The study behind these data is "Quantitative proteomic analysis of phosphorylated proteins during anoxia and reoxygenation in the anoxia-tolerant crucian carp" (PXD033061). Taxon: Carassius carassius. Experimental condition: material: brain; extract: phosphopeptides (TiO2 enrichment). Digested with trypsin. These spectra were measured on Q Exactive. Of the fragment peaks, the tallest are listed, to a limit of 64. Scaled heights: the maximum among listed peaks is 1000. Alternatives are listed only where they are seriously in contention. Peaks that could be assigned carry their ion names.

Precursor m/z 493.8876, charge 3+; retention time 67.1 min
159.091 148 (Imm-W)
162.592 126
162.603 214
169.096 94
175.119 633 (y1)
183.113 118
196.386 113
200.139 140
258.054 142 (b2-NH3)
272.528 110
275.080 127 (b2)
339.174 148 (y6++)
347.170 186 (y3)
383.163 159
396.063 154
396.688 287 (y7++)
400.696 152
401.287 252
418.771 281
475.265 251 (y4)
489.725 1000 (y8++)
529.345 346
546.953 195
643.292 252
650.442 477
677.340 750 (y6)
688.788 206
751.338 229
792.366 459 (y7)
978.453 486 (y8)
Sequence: NC[+57.0215]NIWDAMKGDR, probability 99%
Modified residues: carbamidomethylation on C2 | Share of listed intensity explained: 56% | Cleavages seen: 7 of 11 | Measured neutral mass: 1478.641 Da | Residues the ladder does not order: N1-C2, N3-I4, A7-M8, G10-D11